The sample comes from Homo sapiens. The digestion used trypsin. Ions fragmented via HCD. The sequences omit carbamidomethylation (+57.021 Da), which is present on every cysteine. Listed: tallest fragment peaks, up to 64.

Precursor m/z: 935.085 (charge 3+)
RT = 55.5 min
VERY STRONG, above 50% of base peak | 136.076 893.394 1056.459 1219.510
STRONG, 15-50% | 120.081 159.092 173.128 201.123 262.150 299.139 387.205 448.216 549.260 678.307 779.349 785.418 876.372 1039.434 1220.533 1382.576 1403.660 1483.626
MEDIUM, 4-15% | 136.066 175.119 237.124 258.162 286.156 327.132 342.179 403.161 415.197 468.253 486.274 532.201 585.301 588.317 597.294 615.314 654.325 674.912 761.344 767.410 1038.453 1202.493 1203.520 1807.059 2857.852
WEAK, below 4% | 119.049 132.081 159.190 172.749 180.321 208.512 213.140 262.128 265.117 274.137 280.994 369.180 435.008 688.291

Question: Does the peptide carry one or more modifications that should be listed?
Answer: Negative.

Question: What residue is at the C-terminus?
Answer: R = arginine.

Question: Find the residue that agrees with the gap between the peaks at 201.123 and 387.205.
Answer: A difference of 186.082 is observed; it matches tryptophan (W), residue mass 186.079.

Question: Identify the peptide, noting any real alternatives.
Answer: TVWVEGLSEDGFTYYYNTETGESR
Match probability: 99%

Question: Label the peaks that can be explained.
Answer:
Imm-F 120.08
Imm-Y 136.08
Imm-W 159.09
a2 173.13
y1 175.12
b2 201.12
int. TY-CO 237.12
int. VW-CO 258.16
y2 262.15
int. TY 265.12
int. VW 286.16
int. YY-CO 299.14
int. YY 327.13
b3 387.21
int. WVE 415.20
y4 448.22
b4-H2O 468.25
b4 486.27
y5 549.26
b5-H2O 597.29
b5 615.31
b6-H2O 654.33
y6 678.31
y7-H2O 761.34
b7-H2O 767.41
y7 779.35
b7 785.42
y8-NH3 876.37
y8 893.39
y9-H2O 1038.45
y9-NH3 1039.43
y9 1056.46
y10-NH3 1202.49
y10 1219.51
y11 1382.58
b13-H2O 1403.66
y12 1483.63

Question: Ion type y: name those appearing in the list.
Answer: y1, y2, y4, y5, y6, y7, y8, y9, y10, y11 and y12.